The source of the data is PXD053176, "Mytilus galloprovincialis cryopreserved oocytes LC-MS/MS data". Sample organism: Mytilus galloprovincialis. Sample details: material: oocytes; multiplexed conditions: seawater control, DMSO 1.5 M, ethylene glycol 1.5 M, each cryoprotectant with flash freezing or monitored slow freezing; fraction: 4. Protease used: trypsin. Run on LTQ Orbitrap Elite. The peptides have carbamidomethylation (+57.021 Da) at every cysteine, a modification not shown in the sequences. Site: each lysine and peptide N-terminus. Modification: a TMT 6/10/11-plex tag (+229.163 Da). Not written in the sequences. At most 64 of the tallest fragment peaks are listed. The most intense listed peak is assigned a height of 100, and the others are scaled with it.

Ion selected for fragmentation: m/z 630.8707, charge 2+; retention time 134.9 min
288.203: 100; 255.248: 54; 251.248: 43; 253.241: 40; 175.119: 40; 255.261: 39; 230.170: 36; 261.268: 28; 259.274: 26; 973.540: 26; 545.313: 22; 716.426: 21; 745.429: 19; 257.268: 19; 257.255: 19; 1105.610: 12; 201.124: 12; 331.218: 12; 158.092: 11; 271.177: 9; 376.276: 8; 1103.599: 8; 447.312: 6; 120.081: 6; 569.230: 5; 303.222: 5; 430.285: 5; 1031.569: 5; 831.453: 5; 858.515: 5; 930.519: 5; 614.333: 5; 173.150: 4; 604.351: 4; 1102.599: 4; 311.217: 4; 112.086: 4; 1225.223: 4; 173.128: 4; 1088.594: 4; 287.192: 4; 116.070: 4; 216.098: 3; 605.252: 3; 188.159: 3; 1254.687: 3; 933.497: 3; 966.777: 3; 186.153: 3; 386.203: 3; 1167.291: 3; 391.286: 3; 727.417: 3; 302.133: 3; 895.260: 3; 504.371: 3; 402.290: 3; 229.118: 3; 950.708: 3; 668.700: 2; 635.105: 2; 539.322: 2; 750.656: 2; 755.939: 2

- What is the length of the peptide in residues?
  Its length is 9 residues.

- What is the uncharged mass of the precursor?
  Result 1259.727 Da; calc: (m/z − 1.00728) × 2.

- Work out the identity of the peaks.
  y1 +R at 175.119 | y2 +L at 288.203 | y6 at 716.426 | y7 +D at 831.453 | y8 +V at 930.519 | b1 +T at 331.218 | b2 +V at 430.285 | b3 +D at 545.313 | b5 +SL at 745.429 | b6 +L at 858.515 | b7 +N(+0.98) at 973.540 | y1-NH3 at 158.092 | y2-NH3 at 271.177 | y3-NH3 at 386.203 | b4-H2O at 614.333 | b5-H2O at 727.417 | a1 at 303.222 | a2 at 402.290 | internal VDS at 302.133 | immonium R-NH3 at 112.086 | cleaved tag at 230.170

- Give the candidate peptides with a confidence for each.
  * TVDSLLN(+0.98)LR, probability 99%

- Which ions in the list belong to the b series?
  b1, b2, b3, b5, b6 and b7.

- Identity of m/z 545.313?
  m/z 545.313: b3, the first 3 residues (TVD), charge 1+.

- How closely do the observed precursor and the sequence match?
  Calculated m/z: 630.8717; error: -1.6 ppm.